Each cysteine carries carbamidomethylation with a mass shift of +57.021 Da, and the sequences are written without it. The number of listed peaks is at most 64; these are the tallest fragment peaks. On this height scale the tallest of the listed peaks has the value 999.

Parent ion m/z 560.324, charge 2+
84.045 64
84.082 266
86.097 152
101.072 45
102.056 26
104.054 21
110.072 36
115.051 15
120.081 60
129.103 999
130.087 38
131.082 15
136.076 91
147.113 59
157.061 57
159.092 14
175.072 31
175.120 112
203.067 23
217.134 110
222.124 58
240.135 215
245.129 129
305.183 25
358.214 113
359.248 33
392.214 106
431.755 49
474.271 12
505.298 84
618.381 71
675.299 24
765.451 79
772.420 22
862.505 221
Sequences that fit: {"EKPFLLSGTK": 0.99}
PTMs: none
Elemental formula: C52H86N12O15
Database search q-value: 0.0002
Order taken from the database: E1-K2, G8-T9
Ions assigned:
| m/z | ion |
|---|---|
| 84.05 | Imm-E-H2O |
| 84.08 | Imm-K-NH3 |
| 86.10 | Imm-L/I |
| 102.06 | a1 |
| 120.08 | Imm-F |
| 129.10 | y1-H2O |
| 130.09 | y1-NH3 |
| 147.11 | y1 |
| 240.14 | b2-H2O |
| 305.18 | y3 |
| 358.21 | internal PFL |
| 392.21 | y4 |
| 431.76 | y8++ |
| 505.30 | y5 |
| 618.38 | y6 |
| 765.45 | y7 |
| 862.51 | y8 |

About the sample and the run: The biological material was derived from Arabidopsis thaliana. Recorded for this sample: strain: Col-0; material: roots; treatment: naphthyl acetic acid; dose: 5 µM; time: 3 days after treatment (17 days growth); medium: 0.3x Murashige and Skoog, 1% sucrose, liquid; extract: anti-GFP co-immunoprecipitation of crosslinked microsomes. Enzyme used for proteolysis: trypsin. Acquired on Q Exactive.